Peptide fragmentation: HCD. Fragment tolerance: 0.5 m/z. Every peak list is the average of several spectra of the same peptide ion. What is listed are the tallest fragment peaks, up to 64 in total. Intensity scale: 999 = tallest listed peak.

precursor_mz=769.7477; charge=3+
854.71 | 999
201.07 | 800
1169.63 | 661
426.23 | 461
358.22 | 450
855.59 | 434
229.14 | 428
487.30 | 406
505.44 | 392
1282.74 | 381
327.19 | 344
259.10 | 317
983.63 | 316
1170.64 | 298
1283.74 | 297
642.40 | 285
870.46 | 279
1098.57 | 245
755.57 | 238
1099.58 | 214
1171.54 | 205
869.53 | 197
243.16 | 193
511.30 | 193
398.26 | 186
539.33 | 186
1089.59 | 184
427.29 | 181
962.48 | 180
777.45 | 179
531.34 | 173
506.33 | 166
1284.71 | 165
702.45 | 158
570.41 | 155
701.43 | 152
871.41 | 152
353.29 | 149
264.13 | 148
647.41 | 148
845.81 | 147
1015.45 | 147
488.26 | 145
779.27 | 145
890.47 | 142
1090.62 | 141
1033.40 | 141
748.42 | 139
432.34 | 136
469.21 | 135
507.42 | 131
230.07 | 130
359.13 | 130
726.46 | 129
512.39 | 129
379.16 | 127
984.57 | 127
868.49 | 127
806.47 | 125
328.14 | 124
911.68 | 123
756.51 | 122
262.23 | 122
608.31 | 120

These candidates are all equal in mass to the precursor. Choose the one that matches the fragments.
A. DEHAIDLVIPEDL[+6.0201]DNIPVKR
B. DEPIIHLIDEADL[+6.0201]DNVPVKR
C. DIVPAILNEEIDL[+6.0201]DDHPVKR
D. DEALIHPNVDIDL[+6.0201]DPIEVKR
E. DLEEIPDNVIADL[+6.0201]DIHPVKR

E - DLEEIPDNVIADL[+6.0201]DIHPVKR. Count of matched b and y ions: 2 for A, 5 for B, 2 for C, 5 for D and 10 for E.

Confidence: 0.99
Peak labels: 983.63 y8 | 1098.57 y9 | 1169.63 y10 | 1282.74 y11 | 748.42 y13 2+ | 854.71 y15 2+ | 229.14 b2 | 358.22 b3 | 487.30 b4 | 469.21 b4-H2O | 201.07 a2 | 359.13 b3 isotope | 488.26 b4 isotope | 984.57 y8 isotope | 1099.58 y9 isotope | 1170.64 y10 isotope | 1283.74 y11 isotope